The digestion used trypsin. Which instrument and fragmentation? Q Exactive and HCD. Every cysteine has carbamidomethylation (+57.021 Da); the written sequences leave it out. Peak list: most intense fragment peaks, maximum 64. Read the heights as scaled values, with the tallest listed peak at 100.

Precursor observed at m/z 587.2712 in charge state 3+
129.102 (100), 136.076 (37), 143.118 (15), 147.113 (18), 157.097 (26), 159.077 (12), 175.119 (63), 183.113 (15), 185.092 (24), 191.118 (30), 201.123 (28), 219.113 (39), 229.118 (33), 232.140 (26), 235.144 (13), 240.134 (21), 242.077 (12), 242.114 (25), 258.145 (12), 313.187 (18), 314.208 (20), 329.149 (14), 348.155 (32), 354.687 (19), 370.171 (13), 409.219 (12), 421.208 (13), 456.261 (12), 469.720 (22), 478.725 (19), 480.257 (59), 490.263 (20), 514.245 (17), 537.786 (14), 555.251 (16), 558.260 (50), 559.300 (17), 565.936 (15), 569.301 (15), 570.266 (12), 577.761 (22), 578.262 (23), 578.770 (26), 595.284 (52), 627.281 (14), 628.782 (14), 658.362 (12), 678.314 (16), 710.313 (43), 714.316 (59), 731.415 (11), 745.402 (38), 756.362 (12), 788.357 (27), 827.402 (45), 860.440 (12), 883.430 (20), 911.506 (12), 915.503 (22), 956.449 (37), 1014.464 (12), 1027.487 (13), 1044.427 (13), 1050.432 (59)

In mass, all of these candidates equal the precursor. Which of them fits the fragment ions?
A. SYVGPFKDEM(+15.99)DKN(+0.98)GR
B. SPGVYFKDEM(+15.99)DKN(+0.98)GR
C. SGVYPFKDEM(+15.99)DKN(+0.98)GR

SPGVYFKDEM(+15.99)DKN(+0.98)GR (B). For the b and y ions, the match counts are 4 for A, 8 for B and 4 for C.

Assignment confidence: 90%
Ion assignments:
175.119	y1
558.260	y14 3+
710.313	y11 2+
136.076	immonium Y
788.357	y13 2+
232.140	y2
157.097	a2
242.114	b3
185.092	b2
678.314	y11-CH4SO 2+
555.251	y9 2+
565.936	parent-CH4SO 3+
628.782	y10 2+
756.362	y13-CH4SO 2+